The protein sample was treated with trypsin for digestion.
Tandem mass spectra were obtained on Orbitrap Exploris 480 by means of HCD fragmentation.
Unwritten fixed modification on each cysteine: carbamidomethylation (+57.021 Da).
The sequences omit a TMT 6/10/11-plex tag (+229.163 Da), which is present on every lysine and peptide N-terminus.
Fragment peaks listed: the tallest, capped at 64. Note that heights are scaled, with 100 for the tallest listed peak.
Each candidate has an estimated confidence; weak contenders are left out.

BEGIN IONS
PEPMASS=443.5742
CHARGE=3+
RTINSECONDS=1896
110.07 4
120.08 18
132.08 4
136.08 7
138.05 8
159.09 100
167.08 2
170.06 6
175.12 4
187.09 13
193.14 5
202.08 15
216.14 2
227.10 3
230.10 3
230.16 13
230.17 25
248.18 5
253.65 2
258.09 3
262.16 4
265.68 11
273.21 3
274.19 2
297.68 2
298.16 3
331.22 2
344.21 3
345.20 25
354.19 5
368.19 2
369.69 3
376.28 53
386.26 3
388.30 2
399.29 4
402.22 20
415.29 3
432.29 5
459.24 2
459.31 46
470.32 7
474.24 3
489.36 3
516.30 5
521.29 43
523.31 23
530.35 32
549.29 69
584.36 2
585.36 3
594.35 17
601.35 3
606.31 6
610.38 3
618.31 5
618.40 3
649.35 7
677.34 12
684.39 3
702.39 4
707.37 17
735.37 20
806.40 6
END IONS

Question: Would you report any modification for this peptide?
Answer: Yes, record deamidation on N1 and oxidation on M6.

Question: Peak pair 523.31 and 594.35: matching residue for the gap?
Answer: Gap 71.04: alanine (A), residue mass 71.04.

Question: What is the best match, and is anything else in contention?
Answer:
1. N(+0.98)GFWAM(+15.99)K | 99%

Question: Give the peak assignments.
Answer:
| m/z | ion |
|---|---|
| 120.08 | Imm-F |
| 159.09 | Imm-W |
| 230.16 | y2-CH4SO++ |
| 230.17 | intact tag |
| 253.65 | y2-NH3++ |
| 262.16 | y2++ |
| 265.68 | y3-CH4SO++ |
| 297.68 | y3++ |
| 345.20 | b1 |
| 376.28 | y1 |
| 402.22 | b2 |
| 459.31 | y2-CH4SO |
| 521.29 | a3 |
| 523.31 | y2 |
| 530.35 | y3-CH4SO |
| 549.29 | b3 |
| 594.35 | y3 |
| 707.37 | a4 |
| 735.37 | b4 |
| 806.40 | b5 |

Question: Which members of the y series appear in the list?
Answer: y1, y2 and y3.